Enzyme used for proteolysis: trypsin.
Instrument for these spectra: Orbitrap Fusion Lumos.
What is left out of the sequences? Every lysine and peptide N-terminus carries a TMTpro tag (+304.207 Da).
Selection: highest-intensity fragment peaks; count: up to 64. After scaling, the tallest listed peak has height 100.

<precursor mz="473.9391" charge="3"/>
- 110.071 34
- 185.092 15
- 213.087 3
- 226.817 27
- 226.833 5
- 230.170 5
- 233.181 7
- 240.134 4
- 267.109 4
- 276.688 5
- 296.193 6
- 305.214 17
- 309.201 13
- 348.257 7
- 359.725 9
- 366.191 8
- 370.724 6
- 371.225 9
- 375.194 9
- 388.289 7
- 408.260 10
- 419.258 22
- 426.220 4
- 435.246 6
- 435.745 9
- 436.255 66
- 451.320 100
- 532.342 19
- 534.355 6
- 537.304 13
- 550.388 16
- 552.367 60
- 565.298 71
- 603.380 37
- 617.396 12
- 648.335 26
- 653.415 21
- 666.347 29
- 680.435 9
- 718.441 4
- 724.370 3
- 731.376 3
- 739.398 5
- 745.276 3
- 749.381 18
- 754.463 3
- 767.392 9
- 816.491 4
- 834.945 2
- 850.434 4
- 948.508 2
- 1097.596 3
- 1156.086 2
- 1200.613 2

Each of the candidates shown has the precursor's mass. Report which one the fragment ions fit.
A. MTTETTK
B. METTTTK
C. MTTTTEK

Answer: B (METTTTK).

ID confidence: 0.99
Ions assigned: 276.69 is y(2)++; 305.21 is tag ion; 408.26 is a(1)+; 419.26 is y(5)-H2O++; 436.26 is b(1)+; 451.32 is y(1)+; 534.36 is y(2)-H2O+; 537.30 is a(2)+; 552.37 is y(2)+; 565.30 is b(2)+; 648.34 is b(3)-H2O+; 653.42 is y(3)+; 666.35 is b(3)+; 739.40 is a(4)+; 749.38 is b(4)-H2O+; 754.46 is y(4)+; 767.39 is b(4)+; 850.43 is b(5)-H2O+